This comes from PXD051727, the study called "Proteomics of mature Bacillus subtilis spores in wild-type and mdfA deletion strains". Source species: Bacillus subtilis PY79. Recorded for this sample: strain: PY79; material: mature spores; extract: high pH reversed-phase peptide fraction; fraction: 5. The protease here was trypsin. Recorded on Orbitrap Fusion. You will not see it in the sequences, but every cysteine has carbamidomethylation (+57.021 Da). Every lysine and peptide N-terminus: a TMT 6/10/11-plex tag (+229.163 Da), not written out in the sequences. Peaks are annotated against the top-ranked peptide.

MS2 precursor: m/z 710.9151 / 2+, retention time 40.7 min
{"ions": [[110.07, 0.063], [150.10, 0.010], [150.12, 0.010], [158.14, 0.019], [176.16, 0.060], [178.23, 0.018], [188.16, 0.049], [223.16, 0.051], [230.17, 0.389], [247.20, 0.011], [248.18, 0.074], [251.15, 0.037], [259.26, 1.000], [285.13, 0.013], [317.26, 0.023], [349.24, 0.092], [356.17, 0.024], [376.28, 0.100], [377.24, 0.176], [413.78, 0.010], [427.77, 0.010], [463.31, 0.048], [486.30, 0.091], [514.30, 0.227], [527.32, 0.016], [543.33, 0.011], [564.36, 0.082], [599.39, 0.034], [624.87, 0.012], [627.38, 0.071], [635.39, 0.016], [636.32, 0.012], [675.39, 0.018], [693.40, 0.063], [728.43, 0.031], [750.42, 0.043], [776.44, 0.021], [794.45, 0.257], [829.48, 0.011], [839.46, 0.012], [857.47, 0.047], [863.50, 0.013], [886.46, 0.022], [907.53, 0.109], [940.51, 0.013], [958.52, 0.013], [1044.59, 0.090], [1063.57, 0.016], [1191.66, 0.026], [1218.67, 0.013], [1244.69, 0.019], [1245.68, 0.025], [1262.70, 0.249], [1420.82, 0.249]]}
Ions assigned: y1 at 376.28, y2 at 463.31, y3 at 564.36, y4 at 693.40, y5 at 794.45, y6 at 907.53, y7 at 1044.59, b1 at 377.24, b2 at 514.30, b3 at 627.38, b4 at 728.43, b5 at 857.47, b6 at 958.52, y4-H2O at 675.39, y5-H2O at 776.44, b5-H2O at 839.46, b6-H2O at 940.51, a1 at 349.24, a2 at 486.30, a3 at 599.39, a5 at 829.48, parent at 1420.82, immonium H at 110.07, whole tag at 230.17
Peptide call: FHITETSK (0.99)
PTMs: only the fixed ones | Formula: C59[13C]8H107N13[15N]2O18 | Calculated mass: 1419.8128 Da | Share of listed intensity explained: 55% | Bonds covered: 7 of 7 | Order not shown by the fragments: none